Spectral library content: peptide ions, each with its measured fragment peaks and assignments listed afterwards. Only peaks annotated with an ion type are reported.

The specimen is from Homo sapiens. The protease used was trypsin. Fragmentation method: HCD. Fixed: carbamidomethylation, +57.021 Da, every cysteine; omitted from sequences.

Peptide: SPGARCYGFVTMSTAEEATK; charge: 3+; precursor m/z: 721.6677
  157.097(13) [a2]
  205.100(13) [int TM-CO]
  233.095(6) [int TM]
  248.161(7) [y2]
  319.198(11) [y3]
  330.129(5) [int AEE]
  425.186(5) [b8++]
  448.240(13) [y4]
  489.712(5) [b9-H2O++]
  498.722(24) [b9++]
  548.256(12) [b10++]
  577.284(14) [y5]
  589.775(18) [b11-H2O++]
  598.782(11) [b11++]
  648.321(23) [y6]
  749.368(37) [y7]
  792.347(6) [b7]
  818.387(9) [y8-H2O]
  836.400(100) [y8]
  849.367(32) [b8]
  949.433(6) [y9-H2O]
  967.441(49) [y9]
  996.437(84) [b9]
  1050.478(9) [y10-H2O]
  1067.507(19) [a10]
  1068.492(79) [y10]
  1095.504(35) [b10]
  1167.556(11) [y11]
  1178.542(10) [b11-H2O]
  1196.550(14) [b11]
Confidence: very high

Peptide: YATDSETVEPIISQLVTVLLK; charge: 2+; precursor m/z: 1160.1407
  136.075(17) [immonium Y]
  207.113(5) [a2]
  211.145(6) [int PI]
  235.109(10) [b2]
  260.199(7) [y2]
  373.281(11) [y3]
  451.179(9) [b4]
  573.397(10) [y5]
  649.243(8) [b6-H2O]
  667.258(8) [b6]
  750.292(20) [b7-H2O]
  768.308(8) [b7]
  849.356(16) [b8-H2O]
  867.369(9) [b8]
  978.409(22) [b9-H2O]
  996.411(8) [b9]
  1000.628(10) [y9]
  1323.860(100) [y12]
  1452.915(52) [y13]
  1453.919(54) [y13 isotope]
  1551.955(21) [y14]
  1653.008(18) [y15]
Confidence: very high

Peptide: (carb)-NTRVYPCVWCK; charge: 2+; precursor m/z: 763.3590
  129.102(35) [y1-H2O]
  130.086(21) [y1-NH3]
  133.043(20) [immonium C(cam)]
  136.076(10) [immonium Y]
  147.113(32) [y1]
  159.092(71) [immonium W]
  289.133(17) [y2-H2O]
  290.118(11) [y2-NH3]
  307.143(100) [y2]
  347.119(12) [int WC]
  357.160(11) [int PCV]
  415.207(11) [b3]
  493.223(55) [y3]
  514.274(16) [b4]
  592.293(9) [y4]
  610.290(9) [b9++]
  649.338(16) [a5]
  677.338(68) [b5]
  754.850(14) [precursor-NH3++]
  755.349(15) [precursor-NH3++ isotope]
  849.377(42) [y6]
  934.420(33) [b7]
  1005.495(62) [a8]
  1012.432(10) [y7]
  1033.490(90) [b8]
  1191.579(37) [a9]
  1219.571(65) [b9]
  1351.597(10) [a10]
  1379.593(11) [b10]
  1380.592(17) [b10 isotope]
Confidence: very high

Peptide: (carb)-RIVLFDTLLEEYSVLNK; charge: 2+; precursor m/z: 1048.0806
  147.113(10) [y1]
  244.130(18) [y2-NH3]
  261.155(43) [y2]
  374.240(41) [y3]
  412.267(10) [b3]
  560.343(17) [y5]
  723.399(10) [y6]
  787.446(50) [b6]
  1001.590(35) [b8]
  1039.559(66) [precursor-NH3++]
  1040.064(100) [precursor-NH3++ isotope]
  1114.657(46) [b9]
  1243.702(27) [b10]
  1308.692(20) [y11]
  1372.748(36) [b11]
  1604.851(17) [b13-H2O]
  1605.824(23) [b13-NH3]
  1622.835(18) [b13]
  1721.904(25) [b14]
  1722.920(33) [b14 isotope]
  1834.979(21) [b15]
Confidence: very high